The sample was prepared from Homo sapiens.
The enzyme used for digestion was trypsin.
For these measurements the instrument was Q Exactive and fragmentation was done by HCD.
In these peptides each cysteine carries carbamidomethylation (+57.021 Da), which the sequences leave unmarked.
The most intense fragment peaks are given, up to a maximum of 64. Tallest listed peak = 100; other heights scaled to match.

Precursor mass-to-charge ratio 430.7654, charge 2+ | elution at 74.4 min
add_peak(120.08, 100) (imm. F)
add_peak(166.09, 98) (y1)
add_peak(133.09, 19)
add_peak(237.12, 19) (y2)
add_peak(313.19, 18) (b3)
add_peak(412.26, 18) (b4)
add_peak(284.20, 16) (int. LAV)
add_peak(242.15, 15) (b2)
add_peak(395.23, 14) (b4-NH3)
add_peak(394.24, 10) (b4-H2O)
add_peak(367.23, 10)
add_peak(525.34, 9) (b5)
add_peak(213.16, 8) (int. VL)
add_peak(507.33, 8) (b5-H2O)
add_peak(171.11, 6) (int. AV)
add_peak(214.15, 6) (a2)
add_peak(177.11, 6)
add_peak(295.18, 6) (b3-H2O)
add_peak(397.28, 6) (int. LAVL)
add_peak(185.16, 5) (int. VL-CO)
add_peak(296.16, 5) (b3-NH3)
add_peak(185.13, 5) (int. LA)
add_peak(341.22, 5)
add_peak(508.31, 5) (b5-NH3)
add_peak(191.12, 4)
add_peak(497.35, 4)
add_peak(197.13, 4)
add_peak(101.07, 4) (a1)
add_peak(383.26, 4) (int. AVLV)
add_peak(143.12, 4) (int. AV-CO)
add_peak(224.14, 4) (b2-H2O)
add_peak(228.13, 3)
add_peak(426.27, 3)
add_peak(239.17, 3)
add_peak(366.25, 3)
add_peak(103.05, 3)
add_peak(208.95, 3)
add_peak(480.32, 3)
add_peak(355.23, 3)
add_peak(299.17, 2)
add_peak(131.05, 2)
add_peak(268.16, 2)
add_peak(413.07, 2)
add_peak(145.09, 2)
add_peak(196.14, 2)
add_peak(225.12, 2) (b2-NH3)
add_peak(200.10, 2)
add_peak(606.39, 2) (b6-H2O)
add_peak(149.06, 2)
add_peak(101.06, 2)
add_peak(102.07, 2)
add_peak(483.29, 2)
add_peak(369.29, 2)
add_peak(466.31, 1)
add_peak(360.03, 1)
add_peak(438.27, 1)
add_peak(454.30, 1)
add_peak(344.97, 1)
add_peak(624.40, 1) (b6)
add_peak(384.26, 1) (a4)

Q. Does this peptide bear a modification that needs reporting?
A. No, nothing to report.

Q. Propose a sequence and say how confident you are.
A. QLAVLVAF
Reliability: near certain, 99%

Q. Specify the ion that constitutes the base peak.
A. The annotation at m/z 120.08 is imm. F, which stands for the immonium ion of phenylalanine.